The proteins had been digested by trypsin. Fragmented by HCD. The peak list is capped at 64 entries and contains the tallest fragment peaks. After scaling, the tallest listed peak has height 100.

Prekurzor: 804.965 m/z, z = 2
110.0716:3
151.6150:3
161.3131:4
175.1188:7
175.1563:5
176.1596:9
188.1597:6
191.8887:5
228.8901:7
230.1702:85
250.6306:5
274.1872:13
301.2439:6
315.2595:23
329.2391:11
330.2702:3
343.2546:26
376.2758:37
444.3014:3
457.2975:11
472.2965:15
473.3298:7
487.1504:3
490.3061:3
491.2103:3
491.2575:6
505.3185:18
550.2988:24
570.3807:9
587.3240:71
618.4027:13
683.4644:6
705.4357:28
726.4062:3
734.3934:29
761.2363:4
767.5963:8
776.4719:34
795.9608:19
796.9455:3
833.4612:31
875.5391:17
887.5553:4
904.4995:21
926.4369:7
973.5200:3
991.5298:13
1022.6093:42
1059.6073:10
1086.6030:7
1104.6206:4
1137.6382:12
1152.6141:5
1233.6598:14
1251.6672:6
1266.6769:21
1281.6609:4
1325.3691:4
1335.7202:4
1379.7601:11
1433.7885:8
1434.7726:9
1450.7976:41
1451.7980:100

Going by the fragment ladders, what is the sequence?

In neutral form, the 2+ precursor at m/z 804.965 has a mass of 1607.915 Da.

Here is the y series, read from the C-terminus and starting from water plus a proton (19.018):
y1 376.2758: +357.2580 = K(+229.16)
y2 505.3185: +129.0427 = E
y3 618.4027: +113.0842 = L/I
y4 705.4357: +87.0330 = S
y5 776.4719: +71.0362 = A
y6 875.5391: +99.0672 = V
y7 1022.6093: +147.0702 = F
y8 1137.6382: +115.0289 = D
y9 1266.6769: +129.0387 = E
Gap from the last y ion to MH+: 342.25 = L/I with the terminal +229.16

b series, N-terminal residue first, counted from a proton (1.007):
b1 343.2546: +342.2473 = L/I with the terminal +229.16
b2 472.2965: +129.0419 = E
b3 587.3240: +115.0275 = D
b4 734.3934: +147.0694 = F
b5 833.4612: +99.0678 = V
b6 904.4995: +71.0383 = A
b7 991.5298: +87.0303 = S
b8 1104.6206: +113.0908 = L/I
b9 1233.6598: +129.0392 = E
Interval from the last b ion to the full peptide (MH+ less H2O): 357.25 = K(+229.16)

For the matched peptide, [+229.1629]-IEDFVASLEK[+229.1629], the calculated mass is 1607.918 Da. Telling L from I takes more than these masses.

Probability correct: 99%
Annotation: whole tag at 230.1702, a1 at 315.2595, b1 at 343.2546, y1 at 376.2758, a2 at 444.3014, b2 at 472.2965, internal EDFV at 491.2103, y2 at 505.3185, b3 at 587.3240, y3 at 618.4027, y4 at 705.4357, b4 at 734.3934, y5 at 776.4719, prec-18(2+) at 795.9608, b5 at 833.4612, y6 at 875.5391, b6 at 904.4995, b7-18 at 973.5200, b7 at 991.5298, y7 at 1022.6093, b8-18 at 1086.6030, b8 at 1104.6206, y8 at 1137.6382, b9 at 1233.6598, y9 at 1266.6769